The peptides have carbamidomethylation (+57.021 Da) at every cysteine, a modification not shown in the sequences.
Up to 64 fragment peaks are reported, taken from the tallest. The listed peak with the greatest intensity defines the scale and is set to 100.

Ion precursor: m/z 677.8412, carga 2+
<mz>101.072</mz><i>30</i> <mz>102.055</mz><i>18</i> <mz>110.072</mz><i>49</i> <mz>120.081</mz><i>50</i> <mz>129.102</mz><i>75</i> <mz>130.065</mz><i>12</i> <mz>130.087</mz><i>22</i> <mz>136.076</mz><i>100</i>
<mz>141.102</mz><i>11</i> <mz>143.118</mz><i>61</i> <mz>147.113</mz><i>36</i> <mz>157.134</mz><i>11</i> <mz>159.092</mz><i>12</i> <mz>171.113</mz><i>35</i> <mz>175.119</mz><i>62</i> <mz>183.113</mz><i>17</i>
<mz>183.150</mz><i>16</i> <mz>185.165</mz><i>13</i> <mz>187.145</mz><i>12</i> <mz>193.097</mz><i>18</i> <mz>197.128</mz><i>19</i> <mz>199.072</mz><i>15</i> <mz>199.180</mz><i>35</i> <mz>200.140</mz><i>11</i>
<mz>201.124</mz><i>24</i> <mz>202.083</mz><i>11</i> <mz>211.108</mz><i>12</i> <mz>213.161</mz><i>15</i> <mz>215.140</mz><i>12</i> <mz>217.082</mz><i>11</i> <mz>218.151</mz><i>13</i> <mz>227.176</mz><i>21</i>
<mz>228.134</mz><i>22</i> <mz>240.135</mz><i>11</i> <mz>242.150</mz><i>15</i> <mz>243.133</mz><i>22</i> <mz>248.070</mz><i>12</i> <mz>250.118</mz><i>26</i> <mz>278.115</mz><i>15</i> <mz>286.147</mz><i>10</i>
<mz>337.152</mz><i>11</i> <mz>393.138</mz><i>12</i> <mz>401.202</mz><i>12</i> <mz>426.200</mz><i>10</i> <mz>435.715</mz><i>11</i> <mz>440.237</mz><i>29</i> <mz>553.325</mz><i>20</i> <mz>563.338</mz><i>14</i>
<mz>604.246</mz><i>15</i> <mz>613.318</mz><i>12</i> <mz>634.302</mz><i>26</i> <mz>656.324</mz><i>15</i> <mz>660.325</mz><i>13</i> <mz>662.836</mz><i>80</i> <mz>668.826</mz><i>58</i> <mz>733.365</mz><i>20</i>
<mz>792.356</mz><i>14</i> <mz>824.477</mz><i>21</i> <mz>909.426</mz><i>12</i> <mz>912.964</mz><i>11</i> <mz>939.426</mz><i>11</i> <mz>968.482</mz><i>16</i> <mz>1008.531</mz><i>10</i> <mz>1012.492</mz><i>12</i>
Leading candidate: [Acetyl]-STRFEEFLQR
Assignment confidence: very low
Close rivals: nothing close
Peak annotations:
175.119	y1
668.826	p-H2O^2+
120.081	immonium F
101.072	immonium Q
102.055	a1
968.482	y7
563.338	y4
792.356	b6
613.318	y9^2+
939.426	b7
286.147	y2-NH3

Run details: The sample analysed here came from Mus musculus. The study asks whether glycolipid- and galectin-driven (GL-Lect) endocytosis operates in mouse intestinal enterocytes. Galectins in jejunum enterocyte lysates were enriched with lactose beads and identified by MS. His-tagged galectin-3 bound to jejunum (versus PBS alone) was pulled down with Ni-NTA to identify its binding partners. Sample conditions: strain: C57BL/6; material: jejunum enterocytes. The peptides result from digestion with trypsin. Fragmented using HCD.